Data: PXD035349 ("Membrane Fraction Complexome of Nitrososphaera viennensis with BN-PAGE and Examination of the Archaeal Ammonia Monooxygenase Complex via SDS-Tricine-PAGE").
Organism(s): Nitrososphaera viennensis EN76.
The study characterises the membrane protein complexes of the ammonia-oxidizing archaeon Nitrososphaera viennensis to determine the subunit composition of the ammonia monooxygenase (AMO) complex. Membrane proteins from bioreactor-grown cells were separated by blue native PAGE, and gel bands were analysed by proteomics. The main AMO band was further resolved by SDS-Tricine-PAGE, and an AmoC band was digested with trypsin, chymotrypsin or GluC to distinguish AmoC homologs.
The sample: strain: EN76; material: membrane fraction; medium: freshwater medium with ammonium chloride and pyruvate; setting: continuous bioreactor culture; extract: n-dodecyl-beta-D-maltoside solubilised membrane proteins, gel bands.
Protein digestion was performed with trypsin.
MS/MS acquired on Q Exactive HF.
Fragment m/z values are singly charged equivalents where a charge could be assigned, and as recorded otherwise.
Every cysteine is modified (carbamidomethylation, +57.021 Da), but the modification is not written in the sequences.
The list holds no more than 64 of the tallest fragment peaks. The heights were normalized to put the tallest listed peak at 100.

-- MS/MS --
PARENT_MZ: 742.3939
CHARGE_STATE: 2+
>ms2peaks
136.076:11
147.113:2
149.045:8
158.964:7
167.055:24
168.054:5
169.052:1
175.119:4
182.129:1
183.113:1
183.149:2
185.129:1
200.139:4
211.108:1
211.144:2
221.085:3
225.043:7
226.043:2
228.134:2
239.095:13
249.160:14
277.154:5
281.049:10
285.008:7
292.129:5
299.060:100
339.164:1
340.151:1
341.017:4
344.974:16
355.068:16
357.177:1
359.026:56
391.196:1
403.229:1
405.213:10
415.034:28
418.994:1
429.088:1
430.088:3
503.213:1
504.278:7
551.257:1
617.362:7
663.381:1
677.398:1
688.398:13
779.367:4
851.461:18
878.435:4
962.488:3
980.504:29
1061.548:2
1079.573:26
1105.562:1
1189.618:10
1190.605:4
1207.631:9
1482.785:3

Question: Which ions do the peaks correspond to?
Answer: 175.12: y(1) +R, 617.36: y(5), 688.40: y(6) +A, 851.46: y(7) +Y, 1079.57: y(9) +VE, 1207.63: y(10) +Q, 277.15: b(2) +LY, 405.21: b(3) +Q, 504.28: b(4) +V, 980.50: b(8), 1189.62: y(10)-H2O, 1190.61: y(10)-NH3, 779.37: b(6)-NH3, 962.49: b(8)-H2O, 249.16: a(2), 339.16: QVE-H2O internal, 357.18: QVE internal, 391.20: YQV internal, 136.08: Y immonium

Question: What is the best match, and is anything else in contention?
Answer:
* LYQVEYAIETVR | very strong

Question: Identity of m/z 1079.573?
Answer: The peak at m/z 1079.573 comes from y(9), that is, the last 9 residues (VEYAIETVR), charge 1+.

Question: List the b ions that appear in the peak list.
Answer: b2, b3, b4 and b8.

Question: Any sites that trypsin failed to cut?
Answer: No, none.

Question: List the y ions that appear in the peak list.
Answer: y1, y5, y6, y7, y9 and y10.